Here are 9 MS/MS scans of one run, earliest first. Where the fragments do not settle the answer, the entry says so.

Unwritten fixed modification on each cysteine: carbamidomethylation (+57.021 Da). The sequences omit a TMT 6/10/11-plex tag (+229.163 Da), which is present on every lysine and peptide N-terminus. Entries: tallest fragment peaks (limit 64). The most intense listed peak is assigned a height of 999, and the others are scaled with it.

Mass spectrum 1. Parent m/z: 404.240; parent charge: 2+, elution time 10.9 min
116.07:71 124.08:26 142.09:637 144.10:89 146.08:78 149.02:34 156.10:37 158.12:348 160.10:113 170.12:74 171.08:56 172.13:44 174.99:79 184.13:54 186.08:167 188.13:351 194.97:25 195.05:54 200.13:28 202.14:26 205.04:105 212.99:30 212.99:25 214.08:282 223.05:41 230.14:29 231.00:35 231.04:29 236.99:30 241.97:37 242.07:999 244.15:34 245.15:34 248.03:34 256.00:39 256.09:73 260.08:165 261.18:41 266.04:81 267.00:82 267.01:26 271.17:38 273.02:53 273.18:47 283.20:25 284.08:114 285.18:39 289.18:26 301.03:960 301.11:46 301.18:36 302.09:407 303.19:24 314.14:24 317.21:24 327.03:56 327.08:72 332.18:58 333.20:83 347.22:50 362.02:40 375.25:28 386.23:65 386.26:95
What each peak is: -
Best match: no confident match

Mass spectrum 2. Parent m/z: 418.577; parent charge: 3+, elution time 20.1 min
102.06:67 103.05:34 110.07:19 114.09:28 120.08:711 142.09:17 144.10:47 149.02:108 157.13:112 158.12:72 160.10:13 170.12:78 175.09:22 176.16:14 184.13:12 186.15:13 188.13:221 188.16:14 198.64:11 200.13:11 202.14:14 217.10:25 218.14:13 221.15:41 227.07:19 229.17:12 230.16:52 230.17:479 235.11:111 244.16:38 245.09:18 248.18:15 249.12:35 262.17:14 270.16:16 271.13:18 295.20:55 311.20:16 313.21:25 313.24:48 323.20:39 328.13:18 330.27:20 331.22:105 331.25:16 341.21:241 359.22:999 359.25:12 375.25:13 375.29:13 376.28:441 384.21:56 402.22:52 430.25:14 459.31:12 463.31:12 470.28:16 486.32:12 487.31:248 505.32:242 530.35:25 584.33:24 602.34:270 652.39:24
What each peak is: -
Best match: unidentified

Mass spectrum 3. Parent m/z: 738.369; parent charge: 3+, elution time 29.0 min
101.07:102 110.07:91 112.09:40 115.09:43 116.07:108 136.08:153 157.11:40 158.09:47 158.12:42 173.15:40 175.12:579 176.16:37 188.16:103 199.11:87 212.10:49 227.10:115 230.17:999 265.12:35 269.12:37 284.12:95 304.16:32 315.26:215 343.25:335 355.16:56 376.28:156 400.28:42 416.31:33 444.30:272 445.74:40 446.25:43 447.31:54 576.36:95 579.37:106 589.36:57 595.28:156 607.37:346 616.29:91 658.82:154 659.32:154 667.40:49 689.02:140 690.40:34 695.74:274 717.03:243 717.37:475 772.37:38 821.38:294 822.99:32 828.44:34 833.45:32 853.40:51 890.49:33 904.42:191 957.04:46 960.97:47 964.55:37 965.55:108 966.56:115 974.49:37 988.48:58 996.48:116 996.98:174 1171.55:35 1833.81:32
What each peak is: 101.07 Imm-Q, 112.09 Imm-R-NH3, 136.08 Imm-Y, 157.11 y1-H2O, 158.09 y1-NH3, 175.12 y1, 230.17 intact tag, 284.12 int PEG, 304.16 y2, 315.26 a1, 343.25 b1, 355.16 int PEQ, 416.31 a2, 444.30 b2, 579.37 a3, 589.36 b3-H2O, 595.28 y4, 607.37 b3, 717.03 parent-CH4SO+++, 717.37 parent-CH4SO+++ isotope, 821.38 y6, 890.49 b6
Best match: ITYPEGAM(ox)QRPEQYER
Estimated probability: 98%
Also possible: none found

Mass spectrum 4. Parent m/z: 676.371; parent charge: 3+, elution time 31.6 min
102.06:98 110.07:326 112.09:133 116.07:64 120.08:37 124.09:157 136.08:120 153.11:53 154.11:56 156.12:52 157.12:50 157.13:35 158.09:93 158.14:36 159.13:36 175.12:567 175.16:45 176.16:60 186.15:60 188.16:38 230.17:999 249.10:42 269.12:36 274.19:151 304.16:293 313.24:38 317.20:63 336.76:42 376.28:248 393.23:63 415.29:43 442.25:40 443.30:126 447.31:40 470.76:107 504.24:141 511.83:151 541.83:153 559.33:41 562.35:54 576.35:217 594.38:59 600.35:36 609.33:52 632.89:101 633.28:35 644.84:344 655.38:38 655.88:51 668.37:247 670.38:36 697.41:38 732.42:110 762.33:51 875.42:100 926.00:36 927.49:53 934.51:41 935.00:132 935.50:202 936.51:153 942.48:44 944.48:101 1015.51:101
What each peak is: -
Best match: unassigned

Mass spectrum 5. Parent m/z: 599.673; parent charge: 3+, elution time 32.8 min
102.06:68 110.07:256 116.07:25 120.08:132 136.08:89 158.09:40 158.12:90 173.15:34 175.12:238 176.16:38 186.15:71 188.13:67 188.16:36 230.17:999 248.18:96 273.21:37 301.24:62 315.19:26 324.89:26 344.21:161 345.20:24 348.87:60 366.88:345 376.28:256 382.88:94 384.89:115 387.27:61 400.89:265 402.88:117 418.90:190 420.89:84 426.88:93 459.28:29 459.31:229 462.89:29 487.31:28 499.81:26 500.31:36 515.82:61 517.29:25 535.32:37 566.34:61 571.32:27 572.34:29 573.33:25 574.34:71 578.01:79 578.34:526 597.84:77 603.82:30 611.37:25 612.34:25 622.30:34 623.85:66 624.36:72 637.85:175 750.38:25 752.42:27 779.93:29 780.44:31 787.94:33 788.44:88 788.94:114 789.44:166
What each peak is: -
Best match: unidentified

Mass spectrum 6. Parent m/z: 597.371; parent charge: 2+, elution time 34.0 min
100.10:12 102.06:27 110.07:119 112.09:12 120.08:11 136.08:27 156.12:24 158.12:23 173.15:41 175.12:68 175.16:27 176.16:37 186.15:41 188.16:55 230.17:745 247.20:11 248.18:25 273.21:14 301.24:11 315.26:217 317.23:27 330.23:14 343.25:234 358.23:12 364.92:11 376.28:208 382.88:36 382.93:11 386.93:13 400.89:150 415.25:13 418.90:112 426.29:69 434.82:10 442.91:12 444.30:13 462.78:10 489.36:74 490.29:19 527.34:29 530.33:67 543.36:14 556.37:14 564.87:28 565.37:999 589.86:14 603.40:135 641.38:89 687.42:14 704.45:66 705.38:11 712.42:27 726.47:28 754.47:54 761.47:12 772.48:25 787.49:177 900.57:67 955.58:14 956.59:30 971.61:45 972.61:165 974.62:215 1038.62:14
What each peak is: 230.17 intact tag, 315.26 a1, 343.25 b1, 376.28 y1, 426.29 b2-CH4SO, 489.36 y2, 490.29 b2, 565.37 parent-CH4SO++, 641.38 b5-CH4SO, 687.42 y5-NH3, 704.45 y5, 705.38 b5, 754.47 b6-CH4SO, 787.49 y6-CH4SO
Best match: IM(ox)ASGIK
Estimated probability: 35%
Also possible: something unlisted 65%

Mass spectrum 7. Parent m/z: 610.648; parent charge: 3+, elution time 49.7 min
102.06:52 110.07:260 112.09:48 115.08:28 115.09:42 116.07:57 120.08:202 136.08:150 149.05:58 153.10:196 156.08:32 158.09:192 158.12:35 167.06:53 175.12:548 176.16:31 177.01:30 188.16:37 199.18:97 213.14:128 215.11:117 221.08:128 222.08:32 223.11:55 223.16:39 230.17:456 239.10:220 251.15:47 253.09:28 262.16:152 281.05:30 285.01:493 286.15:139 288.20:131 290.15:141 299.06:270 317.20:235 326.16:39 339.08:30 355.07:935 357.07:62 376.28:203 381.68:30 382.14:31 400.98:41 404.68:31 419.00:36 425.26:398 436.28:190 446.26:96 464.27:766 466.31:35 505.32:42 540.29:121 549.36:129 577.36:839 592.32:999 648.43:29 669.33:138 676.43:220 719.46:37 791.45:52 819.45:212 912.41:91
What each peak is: -
Best match: not identified

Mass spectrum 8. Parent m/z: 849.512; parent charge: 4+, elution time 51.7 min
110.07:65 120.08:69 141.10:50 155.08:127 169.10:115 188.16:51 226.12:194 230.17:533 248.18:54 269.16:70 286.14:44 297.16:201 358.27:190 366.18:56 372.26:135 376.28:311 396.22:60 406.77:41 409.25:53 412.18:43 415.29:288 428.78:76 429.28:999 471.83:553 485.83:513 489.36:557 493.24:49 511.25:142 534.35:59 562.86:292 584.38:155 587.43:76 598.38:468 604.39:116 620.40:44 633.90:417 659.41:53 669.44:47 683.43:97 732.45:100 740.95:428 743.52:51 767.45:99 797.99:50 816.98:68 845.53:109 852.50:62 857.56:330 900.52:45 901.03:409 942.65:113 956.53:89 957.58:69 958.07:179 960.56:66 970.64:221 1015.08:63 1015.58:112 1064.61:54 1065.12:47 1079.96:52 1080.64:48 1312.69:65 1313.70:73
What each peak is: -
Best match: no confident match

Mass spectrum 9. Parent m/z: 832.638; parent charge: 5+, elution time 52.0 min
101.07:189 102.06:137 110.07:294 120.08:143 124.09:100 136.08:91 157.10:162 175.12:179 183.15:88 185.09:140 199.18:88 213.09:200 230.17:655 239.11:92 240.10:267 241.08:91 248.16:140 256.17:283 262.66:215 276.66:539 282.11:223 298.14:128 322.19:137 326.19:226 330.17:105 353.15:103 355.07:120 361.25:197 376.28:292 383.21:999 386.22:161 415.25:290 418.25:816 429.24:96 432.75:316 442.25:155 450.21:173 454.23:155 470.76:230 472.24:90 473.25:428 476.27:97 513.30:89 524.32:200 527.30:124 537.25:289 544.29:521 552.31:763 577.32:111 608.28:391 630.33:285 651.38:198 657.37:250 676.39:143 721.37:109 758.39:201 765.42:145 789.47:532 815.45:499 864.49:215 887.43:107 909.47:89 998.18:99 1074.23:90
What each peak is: -
Best match: no confident match

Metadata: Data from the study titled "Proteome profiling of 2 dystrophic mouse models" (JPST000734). Derived from Mus musculus. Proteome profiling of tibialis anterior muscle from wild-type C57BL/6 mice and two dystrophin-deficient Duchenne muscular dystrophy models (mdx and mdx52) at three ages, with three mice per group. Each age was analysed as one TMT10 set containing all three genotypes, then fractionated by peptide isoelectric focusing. Sample details: strain: C57BL/6 background; material: tibialis anterior muscle; health: mixed: healthy and Duchenne muscular dystrophy models; time: 16 weeks of age; multiplexed genotypes: wild type, mdx, mdx52 (3 mice each); fraction: IEF fraction 69. Enzymatic digestion was performed using trypsin. Fragmentation: HCD; instrument: Q Exactive.